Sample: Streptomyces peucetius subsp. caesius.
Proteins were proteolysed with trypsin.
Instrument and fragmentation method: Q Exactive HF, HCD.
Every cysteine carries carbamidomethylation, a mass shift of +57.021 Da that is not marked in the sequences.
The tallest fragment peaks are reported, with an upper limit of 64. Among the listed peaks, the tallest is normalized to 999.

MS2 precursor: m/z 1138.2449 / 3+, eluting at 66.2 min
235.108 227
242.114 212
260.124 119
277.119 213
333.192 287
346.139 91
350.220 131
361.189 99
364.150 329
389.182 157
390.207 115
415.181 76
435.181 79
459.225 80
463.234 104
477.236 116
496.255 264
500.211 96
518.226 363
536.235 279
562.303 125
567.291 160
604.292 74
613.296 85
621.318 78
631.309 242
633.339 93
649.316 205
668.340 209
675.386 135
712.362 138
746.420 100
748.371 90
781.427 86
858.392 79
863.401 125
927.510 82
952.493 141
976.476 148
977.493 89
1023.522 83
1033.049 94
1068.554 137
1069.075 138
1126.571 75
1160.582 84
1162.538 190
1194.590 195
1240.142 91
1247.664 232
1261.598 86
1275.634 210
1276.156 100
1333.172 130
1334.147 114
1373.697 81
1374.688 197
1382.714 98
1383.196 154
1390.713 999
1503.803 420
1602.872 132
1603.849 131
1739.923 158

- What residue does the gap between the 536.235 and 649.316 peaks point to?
  The gap comes to 113.081. The residue that fits is leucine or isoleucine (L/I), residue mass 113.084.

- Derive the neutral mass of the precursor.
  3411.713 Da [(m/z − 1.00728) × 3].

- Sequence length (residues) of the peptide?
  Residue count: 32.

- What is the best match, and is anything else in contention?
  TASFEIVDALDDAPDIHVLPVGNAGNITAYWK, 0.99

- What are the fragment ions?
  * 235.108 = internal SF
* 242.114 = b3-H2O
* 260.124 = b3
* 277.119 = internal FE
* 333.192 = y2
* 346.139 = internal SFE-H2O
* 350.220 = internal IHV
* 364.150 = internal SFE
* 389.182 = b4-H2O
* 415.181 = internal DALD
* 477.236 = internal SFEI
* 496.255 = y3
* 518.226 = b5-H2O
* 536.235 = b5
* 562.303 = internal PDIHV
* 567.291 = y4
* 631.309 = b6-H2O
* 649.316 = b6
* 668.340 = y5
* 675.386 = internal PDIHVL
* 781.427 = y6
* 863.401 = b8
* 952.493 = y8
* 1023.522 = y9
* 1033.049 = y19²⁺
* 1068.554 = y20²⁺
* 1194.590 = y11
* 1240.142 = y23²⁺
* 1275.634 = y24²⁺
* 1333.172 = y25²⁺
* 1373.697 = y13-NH3
* 1382.714 = y26²⁺
* 1390.713 = y13
* 1503.803 = y14
* 1602.872 = y15
* 1739.923 = y16

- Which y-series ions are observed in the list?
  y2, y3, y4, y5, y6, y8, y9, y11, y13, y14, y15, y16, y19, y20, y23, y24, y25 and y26.